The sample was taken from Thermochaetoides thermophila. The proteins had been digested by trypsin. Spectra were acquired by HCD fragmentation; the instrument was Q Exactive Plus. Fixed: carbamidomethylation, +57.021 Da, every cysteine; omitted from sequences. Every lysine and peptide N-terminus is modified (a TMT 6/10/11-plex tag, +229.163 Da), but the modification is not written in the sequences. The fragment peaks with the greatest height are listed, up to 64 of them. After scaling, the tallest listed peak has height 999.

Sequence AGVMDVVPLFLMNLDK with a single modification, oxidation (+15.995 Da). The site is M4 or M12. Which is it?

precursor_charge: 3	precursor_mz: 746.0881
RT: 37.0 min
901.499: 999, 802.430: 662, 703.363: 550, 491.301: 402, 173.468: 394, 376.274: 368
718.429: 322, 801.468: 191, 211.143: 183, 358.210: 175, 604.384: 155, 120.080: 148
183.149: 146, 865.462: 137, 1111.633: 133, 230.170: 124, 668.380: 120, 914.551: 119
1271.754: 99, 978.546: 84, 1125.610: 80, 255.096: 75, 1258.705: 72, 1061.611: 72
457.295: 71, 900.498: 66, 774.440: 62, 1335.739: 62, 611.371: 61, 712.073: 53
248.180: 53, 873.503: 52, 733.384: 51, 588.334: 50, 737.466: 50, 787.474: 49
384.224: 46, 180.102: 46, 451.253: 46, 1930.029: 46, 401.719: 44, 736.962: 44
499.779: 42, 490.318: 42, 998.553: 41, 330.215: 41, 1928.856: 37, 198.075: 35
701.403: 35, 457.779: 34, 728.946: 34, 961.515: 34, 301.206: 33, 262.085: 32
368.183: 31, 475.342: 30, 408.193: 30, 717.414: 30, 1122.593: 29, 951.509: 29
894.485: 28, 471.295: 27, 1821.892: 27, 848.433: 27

Ion(s) b5 at 703.363, b6 at 802.430 and b7 at 901.499: match for M12, no match for M4. The peptide is AGVMDVVPLFLM(ox)NLDK, with the modification on M12.

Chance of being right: 0.99
Peak labels: 376.274 [y1]; 491.301 [y2]; 604.384 [y3]; 718.429 [y4]; 865.462 [y5]; 978.546 [y6]; 1125.610 [y7]; 1335.739 [y9]; 668.380 [y9(2+)]; 301.206 [b1]; 457.295 [b3]; 588.334 [b4]; 703.363 [b5]; 802.430 [b6]; 901.499 [b7]; 998.553 [b8]; 1111.633 [b9]; 1258.705 [b10]; 701.403 [y4-NH3]; 801.468 [y5-CH4SO]; 848.433 [y5-NH3]; 914.551 [y6-CH4SO]; 961.515 [y6-NH3]; 1061.611 [y7-CH4SO]; 1271.754 [y9-CH4SO]; 774.440 [a6]; 873.503 [a7]; 183.149 [PL-CO internal]; 211.143 [PL internal]; 262.085 [M(ox)N internal]; 358.210 [PLF internal]; 408.193 [FLM(ox) internal]; 471.295 [PLFL internal]; 120.080 [imm. F]; 230.170 [whole tag]